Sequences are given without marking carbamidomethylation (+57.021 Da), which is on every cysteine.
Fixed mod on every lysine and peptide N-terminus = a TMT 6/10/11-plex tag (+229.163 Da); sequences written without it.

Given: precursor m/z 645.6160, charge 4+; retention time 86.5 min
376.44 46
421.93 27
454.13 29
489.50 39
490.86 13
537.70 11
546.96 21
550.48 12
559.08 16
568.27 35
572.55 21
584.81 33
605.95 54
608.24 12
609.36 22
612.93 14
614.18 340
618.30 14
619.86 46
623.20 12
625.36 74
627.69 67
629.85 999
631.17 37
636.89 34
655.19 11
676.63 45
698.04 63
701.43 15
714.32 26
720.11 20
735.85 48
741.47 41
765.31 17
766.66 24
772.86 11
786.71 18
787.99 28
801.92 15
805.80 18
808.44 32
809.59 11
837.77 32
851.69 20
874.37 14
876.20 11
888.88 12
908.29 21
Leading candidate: EM[Oxidation]REDEKPLVLEM[Oxidation]LK
Assignment confidence: 0.99
Modified residues: oxidation on M2 and oxidation on M13 | Chemical formula: C104[13C]12H198N23[15N]3O34S2 | Calculated mass: 2578.4319 Da | Bonds covered: 3 of 14 | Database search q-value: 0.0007 | Taxon: Homo sapiens | Stretches of unproven order: E1-D5, E6-L11, E12-L14
Peak assignments:
376.44 46 y1+
421.93 27 ?
454.13 29 ?
489.50 39 ?
490.86 13 ?
537.70 11 ?
546.96 21 ?
550.48 12 ?
559.08 16 ?
568.27 35 ?
572.55 21 ?
584.81 33 ?
605.95 54 ?
608.24 12 ?
609.36 22 ?
612.93 14 ?
614.18 340 ?
618.30 14 ?
619.86 46 ?
623.20 12 ?
625.36 74 ?
627.69 67 ?
629.85 999 ?
631.17 37 ?
636.89 34 ?
655.19 11 ?
676.63 45 ?
698.04 63 ?
701.43 15 ?
714.32 26 ?
720.11 20 ?
735.85 48 ?
741.47 41 ?
765.31 17 ?
766.66 24 ?
772.86 11 ?
786.71 18 ?
787.99 28 ?
801.92 15 ?
805.80 18 ?
808.44 32 ?
809.59 11 ?
837.77 32 y10++
851.69 20 ?
874.37 14 ?
876.20 11 ?
888.88 12 ?
908.29 21 b11++

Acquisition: This one is from Homo sapiens. Experimental condition: run type: fraction series; material: hiPSC-derived pancreatic endocrine cells and adult pancreatic islets (mixed in TMT pool); extract: basic pH reversed-phase peptide fraction. Digestion enzyme: trypsin. Which instrument and fragmentation? Orbitrap Fusion and CID. Expect fragment mass errors of up to 0.5 m/z.